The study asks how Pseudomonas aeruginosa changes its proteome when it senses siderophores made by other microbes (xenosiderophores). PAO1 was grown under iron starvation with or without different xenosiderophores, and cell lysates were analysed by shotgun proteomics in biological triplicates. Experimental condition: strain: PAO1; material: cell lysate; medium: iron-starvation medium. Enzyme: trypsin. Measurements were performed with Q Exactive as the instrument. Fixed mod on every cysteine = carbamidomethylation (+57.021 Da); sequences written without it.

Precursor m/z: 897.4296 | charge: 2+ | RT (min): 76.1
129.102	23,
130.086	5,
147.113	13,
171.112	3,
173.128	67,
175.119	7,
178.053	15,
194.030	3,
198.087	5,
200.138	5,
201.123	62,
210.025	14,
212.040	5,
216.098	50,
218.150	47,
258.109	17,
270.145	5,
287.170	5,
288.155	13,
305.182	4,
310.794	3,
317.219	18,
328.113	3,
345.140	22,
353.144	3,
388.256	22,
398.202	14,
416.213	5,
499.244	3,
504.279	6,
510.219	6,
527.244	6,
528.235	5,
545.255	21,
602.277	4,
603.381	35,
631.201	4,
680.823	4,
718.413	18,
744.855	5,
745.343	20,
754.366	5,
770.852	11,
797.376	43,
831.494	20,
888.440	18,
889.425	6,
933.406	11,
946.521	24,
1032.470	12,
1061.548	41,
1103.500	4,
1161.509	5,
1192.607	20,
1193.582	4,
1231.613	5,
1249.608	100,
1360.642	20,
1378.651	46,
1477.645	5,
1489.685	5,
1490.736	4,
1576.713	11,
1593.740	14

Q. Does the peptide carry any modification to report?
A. No, none to report.

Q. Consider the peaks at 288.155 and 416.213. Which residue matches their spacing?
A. The separation is 128.058, consistent with glutamine (Q) at residue mass 128.059.

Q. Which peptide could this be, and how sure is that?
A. {"SLSQEGMDDLDSKAVAK": "very strong"}

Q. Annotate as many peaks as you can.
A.
147.113,y1
218.150,y2
317.219,y3
388.256,y4
603.381,y6
718.413,y7
831.494,y8
946.521,y9
1061.548,y10
1249.608,y12
1378.651,y13
1593.740,y15
797.376,y15(2+)
201.123,b2
288.155,b3
416.213,b4
545.255,b5
602.277,b6
1477.645,b14
1576.713,b15
129.102,y1-H2O
130.086,y1-NH3
200.138,y2-H2O
1360.642,y13-H2O
680.823,y13-H2O(2+)
1489.685,y14-NH3
744.855,y14-H2O(2+)
745.343,y14-NH3(2+)
270.145,b3-H2O
398.202,b4-H2O
527.244,b5-H2O
528.235,b5-NH3
173.128,a2
171.112,int AV
198.087,int SQ-H2O
216.098,int SQ
258.109,int QE
287.170,int SKA
345.140,int SQE